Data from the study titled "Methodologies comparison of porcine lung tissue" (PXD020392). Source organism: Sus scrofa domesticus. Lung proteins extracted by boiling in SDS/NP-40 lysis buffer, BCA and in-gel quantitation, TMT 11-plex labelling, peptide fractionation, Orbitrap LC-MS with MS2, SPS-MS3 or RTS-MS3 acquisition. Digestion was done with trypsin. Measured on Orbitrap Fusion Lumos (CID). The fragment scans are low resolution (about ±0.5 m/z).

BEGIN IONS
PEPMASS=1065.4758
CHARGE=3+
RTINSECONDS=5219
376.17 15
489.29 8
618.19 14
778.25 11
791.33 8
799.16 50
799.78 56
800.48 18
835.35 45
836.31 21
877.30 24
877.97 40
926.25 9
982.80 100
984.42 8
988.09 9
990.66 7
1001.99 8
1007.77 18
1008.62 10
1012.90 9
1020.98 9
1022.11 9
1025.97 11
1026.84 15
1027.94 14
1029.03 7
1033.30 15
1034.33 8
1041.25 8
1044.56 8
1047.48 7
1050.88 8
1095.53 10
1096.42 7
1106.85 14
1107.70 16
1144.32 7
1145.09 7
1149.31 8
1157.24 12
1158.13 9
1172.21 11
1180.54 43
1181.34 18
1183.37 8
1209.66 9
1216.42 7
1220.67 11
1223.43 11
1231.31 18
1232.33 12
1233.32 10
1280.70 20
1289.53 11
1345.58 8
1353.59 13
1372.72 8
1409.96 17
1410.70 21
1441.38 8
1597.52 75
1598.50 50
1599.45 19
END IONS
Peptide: [Acetyl]-MEDSM[Oxidation]DMDMSPLRPQNYLFGC[Carbamidomethyl]ELK[TMT6plex]
How sure: toss-up
Lower-ranked matches: [Acetyl]-MEDSMDM[Oxidation]DMSPLRPQNYLFGC[Carbamidomethyl]ELK[TMT6plex] [long shot]; [Acetyl]-MEDSMDMDM[Oxidation]SPLRPQNYLFGC[Carbamidomethyl]ELK[TMT6plex] [long shot]; [Acetyl]-M[Oxidation]EDSMDMDMSPLRPQNYLFGC[Carbamidomethyl]ELK[TMT6plex] [long shot]
Fragment annotation, taking the likeliest candidate:
y_1+ 376.17
y_2+ 489.29
y_3+ 618.19
y_4+ 778.25
y_5+ 835.35
y_7+ 1095.53
y_9+ 1372.72
y_12++ 877.30
y_14++ 982.80
y_15++ 1025.97
y_17++ 1149.31
y_20++ 1345.58
y_23+++ 1007.77
b_9+ 1144.32
b_10+ 1231.31
b_12+ 1441.38
b_13+ 1597.52
b_13++ 799.16
b_17++ 1050.88
b_18++ 1106.85
b_19++ 1180.54
b_22++ 1353.59
b_23++ 1409.96
y_5+ 13C 836.31
y_7+ 13C 1096.42
b_10+ 13C 1232.33
b_13+ 13C 1598.50